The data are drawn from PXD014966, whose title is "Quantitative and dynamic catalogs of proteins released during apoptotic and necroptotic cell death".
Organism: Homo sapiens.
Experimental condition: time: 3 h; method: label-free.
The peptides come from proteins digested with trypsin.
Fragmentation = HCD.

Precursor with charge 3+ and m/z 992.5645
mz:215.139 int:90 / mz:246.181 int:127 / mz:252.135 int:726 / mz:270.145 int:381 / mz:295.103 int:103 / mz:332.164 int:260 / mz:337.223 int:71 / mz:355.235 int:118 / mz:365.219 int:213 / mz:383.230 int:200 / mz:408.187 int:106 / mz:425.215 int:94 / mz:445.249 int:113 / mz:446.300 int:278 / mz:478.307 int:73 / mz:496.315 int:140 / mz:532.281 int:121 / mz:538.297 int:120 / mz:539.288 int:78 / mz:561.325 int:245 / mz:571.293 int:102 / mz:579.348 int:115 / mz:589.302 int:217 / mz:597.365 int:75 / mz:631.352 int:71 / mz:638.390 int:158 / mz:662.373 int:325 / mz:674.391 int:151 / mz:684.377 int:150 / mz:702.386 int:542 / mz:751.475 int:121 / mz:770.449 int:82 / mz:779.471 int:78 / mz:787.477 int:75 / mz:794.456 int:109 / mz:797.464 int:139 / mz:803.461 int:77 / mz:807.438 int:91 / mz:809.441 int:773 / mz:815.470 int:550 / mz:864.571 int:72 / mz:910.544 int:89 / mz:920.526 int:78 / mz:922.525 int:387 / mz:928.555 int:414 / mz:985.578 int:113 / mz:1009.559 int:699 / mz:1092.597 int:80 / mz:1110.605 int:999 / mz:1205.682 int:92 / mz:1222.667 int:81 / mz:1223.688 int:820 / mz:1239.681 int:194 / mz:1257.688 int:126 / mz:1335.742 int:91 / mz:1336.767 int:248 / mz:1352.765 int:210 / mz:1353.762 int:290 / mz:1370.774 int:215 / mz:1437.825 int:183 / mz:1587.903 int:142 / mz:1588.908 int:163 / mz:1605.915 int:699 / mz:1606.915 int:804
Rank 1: LAM(ox)LSGILLGNGTLPATILTSLFTDSLVK, 99%
Chemical formula: C135H231N31O41S
Precursor error: +1.8 ppm
Intensity explained: 88%
Backbone bonds with an ion: 21 of 28
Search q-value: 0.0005
Measured neutral mass: 2974.672 Da
Residues whose order the peaks leave open: L1-M3, N11-T13, P15-A16, S26-L27, V28-K29
Peak assignments: y10 (1110.605) | y11 (1223.688) | y15 13C (1606.915) | y7 (809.441) | internal PAT-H2O (252.135) | y9 (1009.559) | y15 (1605.915) | b8 (815.470) | b7 (702.386) | b9 (928.555) | y8 (922.525) | internal PAT (270.145) | y6 (662.373) | b14-H2O 13C (1353.762) | y4 (446.300) | b3 (332.164) | y12 (1336.767) | y5 (561.325) | b6 (589.302) | b14 (1370.774) | b14-H2O (1352.765) | internal TLPA (383.230) | b13-H2O (1239.681) | y13 (1437.825) | y15-H2O 13C (1588.908) | b7-CH4SO (638.390) | a7 (674.391) | b7-H2O (684.377) | y15-H2O (1587.903) | internal PATIL (496.315) | b8-H2O (797.464) | y2 (246.181) | b13 (1257.688) | b8-CH4SO (751.475) | b5 (532.281) | b4 (445.249) | b10 (985.578) | y15-H2O²⁺ (794.456) | b6-H2O (571.293) | y11-H2O (1205.682) | y4-NH3²⁺ (215.139) | b9-H2O (910.544) | y10-H2O (1092.597) | y15²⁺ (803.461) | a8 (787.477) | internal PATILT (597.365)